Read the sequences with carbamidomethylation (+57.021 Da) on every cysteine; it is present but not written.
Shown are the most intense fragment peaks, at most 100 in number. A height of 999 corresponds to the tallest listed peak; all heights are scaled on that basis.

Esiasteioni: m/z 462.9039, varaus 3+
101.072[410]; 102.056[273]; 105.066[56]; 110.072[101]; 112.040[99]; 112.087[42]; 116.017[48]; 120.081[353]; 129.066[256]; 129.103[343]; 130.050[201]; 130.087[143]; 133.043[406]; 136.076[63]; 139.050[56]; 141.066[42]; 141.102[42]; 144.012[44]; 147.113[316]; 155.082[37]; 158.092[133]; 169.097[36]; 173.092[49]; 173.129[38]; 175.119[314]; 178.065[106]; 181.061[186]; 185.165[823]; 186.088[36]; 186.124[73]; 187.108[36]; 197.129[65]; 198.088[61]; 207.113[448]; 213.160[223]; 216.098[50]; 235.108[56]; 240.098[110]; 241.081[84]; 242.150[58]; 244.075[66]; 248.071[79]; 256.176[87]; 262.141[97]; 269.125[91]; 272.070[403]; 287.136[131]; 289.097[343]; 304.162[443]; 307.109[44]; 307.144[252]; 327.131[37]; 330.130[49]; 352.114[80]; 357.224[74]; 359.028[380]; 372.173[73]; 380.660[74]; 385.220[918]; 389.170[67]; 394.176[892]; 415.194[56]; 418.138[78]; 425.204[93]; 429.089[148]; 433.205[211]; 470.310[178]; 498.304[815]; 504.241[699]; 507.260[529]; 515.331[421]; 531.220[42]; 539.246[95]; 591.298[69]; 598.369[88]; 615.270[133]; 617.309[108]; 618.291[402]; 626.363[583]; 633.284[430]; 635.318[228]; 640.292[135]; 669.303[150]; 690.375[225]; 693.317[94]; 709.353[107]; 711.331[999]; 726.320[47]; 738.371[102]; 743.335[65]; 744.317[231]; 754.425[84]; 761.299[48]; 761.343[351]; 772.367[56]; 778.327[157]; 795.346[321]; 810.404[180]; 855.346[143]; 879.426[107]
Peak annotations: 175.119 = y1 +R, 304.162 = y2 +E, 433.205 = y3 +E, 504.241 = y4 +A, 633.284 = y5 +E, 761.343 = y6 +Q, 256.176 = b2 +RV, 385.220 = b3 +E, 498.304 = b4 +L, 626.363 = b5 +Q, 754.425 = b6 +Q, 158.092 = y1-17, 287.136 = y2-17, 415.194 = y3-18, 615.270 = y5-18, 743.335 = y6-18, 744.317 = y6-17, 372.173 = y6-18^2, 120.081 = b2-17^2, 357.224 = a3, 470.310 = a4, 598.369 = a5, 330.130 = internal EAE, 101.072 = imm Q, 102.056 = imm E, 112.087 = imm R-17
Peptide: RVELQQEAEER (very high)
Elemental formula: C56H95N19O22
Calculated monoisotopic mass: 1385.6899 Da
Precursor mass error: -0.0 ppm
Explained intensity: 36%
Backbone bonds with an ion: 9 of 10
Source protein: Uncharacterized protein (Tb10.61.0540, Q387T8)
Protein positions: 118-128
Precursor neutral mass: 1385.690 Da

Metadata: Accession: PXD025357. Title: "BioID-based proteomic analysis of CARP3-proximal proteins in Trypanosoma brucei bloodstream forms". Sample species: Trypanosoma brucei. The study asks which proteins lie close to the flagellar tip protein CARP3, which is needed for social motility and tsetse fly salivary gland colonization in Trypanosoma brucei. Experimental condition: material: cells; time: bloodstream form. Protein cleavage by trypsin. Data were collected on Q Exactive. The peak lists were processed by MaxQuant, which moves fragments of known charge to their 1+ m/z.